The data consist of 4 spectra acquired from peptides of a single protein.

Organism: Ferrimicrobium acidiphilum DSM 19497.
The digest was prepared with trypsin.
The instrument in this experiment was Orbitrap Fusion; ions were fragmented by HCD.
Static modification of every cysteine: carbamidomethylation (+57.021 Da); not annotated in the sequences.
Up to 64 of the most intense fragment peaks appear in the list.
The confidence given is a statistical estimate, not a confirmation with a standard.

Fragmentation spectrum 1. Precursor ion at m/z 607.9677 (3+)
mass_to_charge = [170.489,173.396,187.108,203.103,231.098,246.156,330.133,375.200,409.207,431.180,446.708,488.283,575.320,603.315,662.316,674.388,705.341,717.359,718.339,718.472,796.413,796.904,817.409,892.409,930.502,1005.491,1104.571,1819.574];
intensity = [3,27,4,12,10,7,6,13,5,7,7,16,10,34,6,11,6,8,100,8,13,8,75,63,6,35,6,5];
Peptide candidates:
- TEEAKFN[Deamidated]AIVDDIEAR (confidence 0.90)
Peak assignments: [(246.156, "y2"), (375.200, "y3"), (488.283, "y4"), (603.315, "y5"), (718.339, "y6"), (817.409, "y7"), (409.207, "y7++"), (930.502, "y8"), (796.413, "y14++"), (231.098, "b2"), (431.180, "b4"), (892.409, "b8"), (446.708, "b8++"), (1005.491, "b9"), (1104.571, "b10"), (203.103, "a2"), (330.133, "internal EEA")]

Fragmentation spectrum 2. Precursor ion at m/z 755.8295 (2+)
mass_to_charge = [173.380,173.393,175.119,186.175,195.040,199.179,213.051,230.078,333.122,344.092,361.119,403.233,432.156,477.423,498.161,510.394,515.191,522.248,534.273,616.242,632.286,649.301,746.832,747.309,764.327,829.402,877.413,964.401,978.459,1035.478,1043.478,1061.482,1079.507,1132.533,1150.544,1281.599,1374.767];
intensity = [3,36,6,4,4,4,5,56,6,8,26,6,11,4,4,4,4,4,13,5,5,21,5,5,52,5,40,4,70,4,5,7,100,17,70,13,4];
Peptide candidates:
- DNMATTLDDMVQ[Deamidated]R (confidence 0.98)
Peak assignments: [(175.119, "y1"), (403.233, "y3"), (534.273, "y4"), (649.301, "y5"), (764.327, "y6"), (877.413, "y7"), (978.459, "y8"), (1079.507, "y9"), (1150.544, "y10"), (230.078, "b2"), (361.119, "b3"), (432.156, "b4"), (1132.533, "y10-H2O"), (632.286, "y11-H2O++"), (213.051, "b2-NH3"), (344.092, "b3-NH3"), (515.191, "b5-H2O"), (616.242, "b6-H2O"), (333.122, "a3"), (746.832, "precursor-H2O++")]

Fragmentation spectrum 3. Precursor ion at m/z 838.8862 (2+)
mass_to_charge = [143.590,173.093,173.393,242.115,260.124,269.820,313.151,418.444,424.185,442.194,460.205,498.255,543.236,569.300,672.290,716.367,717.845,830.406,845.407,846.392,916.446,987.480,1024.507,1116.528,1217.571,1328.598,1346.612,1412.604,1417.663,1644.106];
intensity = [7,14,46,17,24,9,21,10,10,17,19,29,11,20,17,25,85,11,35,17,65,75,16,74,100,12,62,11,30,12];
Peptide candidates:
- TGTAETEAAEFASTYK (confidence 0.99)
Peak assignments: [(498.255, "y4"), (569.300, "y5"), (716.367, "y6"), (845.407, "y7"), (916.446, "y8"), (987.480, "y9"), (1116.528, "y10"), (1217.571, "y11"), (1346.612, "y12"), (1417.663, "y13"), (260.124, "b3"), (460.205, "b5"), (1328.598, "y12-H2O"), (242.115, "b3-H2O"), (313.151, "b4-H2O"), (442.194, "b5-H2O"), (543.236, "b6-H2O"), (672.290, "b7-H2O"), (173.093, "internal TA")]

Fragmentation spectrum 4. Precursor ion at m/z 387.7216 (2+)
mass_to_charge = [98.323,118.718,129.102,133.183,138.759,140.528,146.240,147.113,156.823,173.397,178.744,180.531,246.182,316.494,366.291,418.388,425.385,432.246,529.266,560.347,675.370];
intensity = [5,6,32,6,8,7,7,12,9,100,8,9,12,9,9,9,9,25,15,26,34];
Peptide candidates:
- VDKGEVK (confidence 0.99)
Peak assignments: [(147.113, "y1"), (246.182, "y2"), (432.246, "y4"), (560.347, "y5"), (675.370, "y6"), (529.266, "b5"), (129.102, "y1-H2O")]

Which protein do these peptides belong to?
Protein translocase subunit SecA (secA, A0A0D8FVV7).

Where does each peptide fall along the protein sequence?
DNMATTLDDMVQR (188-200), VDKGEVK (309-315), TGTAETEAAEFASTYK (372-387), TEEAKFNAIVDDIEAR (411-426).

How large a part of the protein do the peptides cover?
Residues covered: 52; residues in the protein: 912; coverage: 6%.